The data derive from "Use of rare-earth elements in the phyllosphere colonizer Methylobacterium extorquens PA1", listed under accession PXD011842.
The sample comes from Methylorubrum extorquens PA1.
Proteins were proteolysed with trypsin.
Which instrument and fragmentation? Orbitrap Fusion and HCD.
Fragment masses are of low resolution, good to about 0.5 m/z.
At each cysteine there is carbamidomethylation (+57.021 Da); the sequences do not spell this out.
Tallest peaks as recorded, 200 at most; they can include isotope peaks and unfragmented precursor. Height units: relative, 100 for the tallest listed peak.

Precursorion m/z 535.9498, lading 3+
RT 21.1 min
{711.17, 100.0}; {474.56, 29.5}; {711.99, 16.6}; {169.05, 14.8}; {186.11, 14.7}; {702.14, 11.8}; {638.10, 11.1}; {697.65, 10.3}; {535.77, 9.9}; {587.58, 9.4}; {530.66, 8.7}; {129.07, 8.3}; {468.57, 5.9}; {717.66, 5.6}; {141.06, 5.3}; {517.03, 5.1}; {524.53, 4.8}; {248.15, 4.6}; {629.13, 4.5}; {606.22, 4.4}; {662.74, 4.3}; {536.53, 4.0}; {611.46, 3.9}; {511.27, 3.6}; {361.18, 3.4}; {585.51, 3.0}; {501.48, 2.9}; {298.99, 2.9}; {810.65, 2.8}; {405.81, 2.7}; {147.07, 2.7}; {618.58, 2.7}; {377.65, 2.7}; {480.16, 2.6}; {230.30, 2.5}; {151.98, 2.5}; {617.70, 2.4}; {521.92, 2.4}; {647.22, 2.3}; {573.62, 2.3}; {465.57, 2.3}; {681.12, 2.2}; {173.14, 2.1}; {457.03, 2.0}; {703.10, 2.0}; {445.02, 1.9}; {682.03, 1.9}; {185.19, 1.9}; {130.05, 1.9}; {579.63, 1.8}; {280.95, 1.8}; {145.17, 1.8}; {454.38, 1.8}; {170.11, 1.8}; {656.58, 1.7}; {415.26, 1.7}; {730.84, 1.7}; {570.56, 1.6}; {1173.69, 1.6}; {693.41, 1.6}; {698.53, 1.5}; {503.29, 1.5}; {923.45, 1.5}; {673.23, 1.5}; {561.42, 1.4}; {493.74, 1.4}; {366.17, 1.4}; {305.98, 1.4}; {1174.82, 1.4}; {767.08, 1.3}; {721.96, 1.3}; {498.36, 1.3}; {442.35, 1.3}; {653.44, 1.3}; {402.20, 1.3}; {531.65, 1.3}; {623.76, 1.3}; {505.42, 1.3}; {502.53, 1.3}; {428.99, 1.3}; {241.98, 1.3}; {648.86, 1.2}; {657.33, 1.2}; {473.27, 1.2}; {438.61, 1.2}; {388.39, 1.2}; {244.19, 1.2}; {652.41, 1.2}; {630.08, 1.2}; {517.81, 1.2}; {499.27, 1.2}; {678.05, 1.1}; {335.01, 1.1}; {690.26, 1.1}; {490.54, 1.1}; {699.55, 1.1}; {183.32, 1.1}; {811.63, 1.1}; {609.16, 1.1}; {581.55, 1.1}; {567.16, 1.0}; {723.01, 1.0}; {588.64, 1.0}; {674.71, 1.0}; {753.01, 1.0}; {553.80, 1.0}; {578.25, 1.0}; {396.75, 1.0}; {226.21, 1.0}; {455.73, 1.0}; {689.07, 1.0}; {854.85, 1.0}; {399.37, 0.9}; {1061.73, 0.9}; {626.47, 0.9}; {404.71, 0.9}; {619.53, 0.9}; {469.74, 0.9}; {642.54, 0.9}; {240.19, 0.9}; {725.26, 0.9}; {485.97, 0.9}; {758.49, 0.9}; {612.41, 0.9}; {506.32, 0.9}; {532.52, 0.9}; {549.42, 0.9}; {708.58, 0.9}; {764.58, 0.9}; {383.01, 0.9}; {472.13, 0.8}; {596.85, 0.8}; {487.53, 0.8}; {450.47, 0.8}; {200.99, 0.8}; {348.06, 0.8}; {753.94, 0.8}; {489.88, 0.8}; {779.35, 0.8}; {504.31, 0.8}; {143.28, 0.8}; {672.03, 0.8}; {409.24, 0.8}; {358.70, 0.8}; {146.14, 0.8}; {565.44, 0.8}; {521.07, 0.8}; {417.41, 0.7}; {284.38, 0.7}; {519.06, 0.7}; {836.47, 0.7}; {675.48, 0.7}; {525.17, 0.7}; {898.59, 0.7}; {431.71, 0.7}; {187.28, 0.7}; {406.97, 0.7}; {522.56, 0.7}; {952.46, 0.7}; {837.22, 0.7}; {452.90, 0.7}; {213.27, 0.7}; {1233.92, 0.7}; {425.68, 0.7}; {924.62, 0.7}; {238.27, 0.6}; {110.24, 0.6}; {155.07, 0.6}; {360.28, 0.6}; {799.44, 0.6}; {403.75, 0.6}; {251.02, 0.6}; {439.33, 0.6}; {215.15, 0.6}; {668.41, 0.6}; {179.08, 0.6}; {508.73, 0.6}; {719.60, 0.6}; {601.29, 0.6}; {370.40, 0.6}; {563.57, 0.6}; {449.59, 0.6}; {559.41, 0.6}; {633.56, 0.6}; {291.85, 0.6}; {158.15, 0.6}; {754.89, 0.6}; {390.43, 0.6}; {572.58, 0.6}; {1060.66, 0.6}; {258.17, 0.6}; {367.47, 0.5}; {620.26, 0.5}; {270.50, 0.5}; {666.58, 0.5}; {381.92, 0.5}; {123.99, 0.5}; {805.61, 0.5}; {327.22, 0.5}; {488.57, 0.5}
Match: GQPIREDGPASHLTK
Confidence: 99%
Also possible: none close
Mods: none | Error: +0.3 ppm | Matched intensity: 39% | Bond coverage: 6 of 14 | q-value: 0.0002 | Source protein: Phospho-N-acetylmuramoyl-pentapeptide-transferase (mraY, B7KU72) | Position in protein: 54-68 | Measured neutral mass: 1604.828 Da | Order not fixed by the main ion series: G1-Q2, P3-D7, G8-A10, S11-H12
Labelled peaks: 129.07 = y(1)-H2O, 147.07 = y(1), 169.05 = b(2)-NH3, 186.11 = b(2), 248.15 = y(2), 361.18 = y(3), 405.81 = y(8)++, 474.56 = y(13)+++, 585.51 = y(5), 702.14 = y(13)-H2O++, 711.17 = y(13)++